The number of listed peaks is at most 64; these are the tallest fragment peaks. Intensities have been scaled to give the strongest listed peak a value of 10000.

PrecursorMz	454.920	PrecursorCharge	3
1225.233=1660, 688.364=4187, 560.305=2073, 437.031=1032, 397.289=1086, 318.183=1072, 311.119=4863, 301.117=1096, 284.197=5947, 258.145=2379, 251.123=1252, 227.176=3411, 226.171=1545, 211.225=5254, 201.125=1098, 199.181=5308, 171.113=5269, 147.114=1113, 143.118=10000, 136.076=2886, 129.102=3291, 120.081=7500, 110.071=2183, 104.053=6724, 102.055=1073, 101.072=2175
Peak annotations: 147.114 [y1 +K], 560.305 [y5], 688.364 [y7 +GA], 171.113 [b2 +AV], 284.197 [b3 +L], 129.102 [y1-H2O], 258.145 [y2-NH3], 143.118 [a2], 199.181 [int(LI-CO)], 227.176 [int(LI)], 301.117 [int(GAGD)], 101.072 [Imm-Q], 104.053 [Imm-M], 120.081 [Imm-F]
Ranked matches:
1. AVLIFMGAGDIQK (0.99)
Chemical formula: C62H103N15O17S
Intensity explained: 71%
Bond coverage: 5 of 12
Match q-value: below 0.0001
Taxon: Bacillus subtilis
Observed mass: 1361.738 Da

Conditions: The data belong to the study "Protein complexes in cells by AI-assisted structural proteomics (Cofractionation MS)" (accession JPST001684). The sample analysed here came from Bacillus subtilis subsp. subtilis str. 168. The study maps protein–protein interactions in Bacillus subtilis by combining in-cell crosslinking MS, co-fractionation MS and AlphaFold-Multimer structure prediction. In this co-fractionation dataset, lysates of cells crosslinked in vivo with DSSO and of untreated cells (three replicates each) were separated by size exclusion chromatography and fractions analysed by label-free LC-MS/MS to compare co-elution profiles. Digestion of the proteins employed trypsin. Recorded on Q Exactive.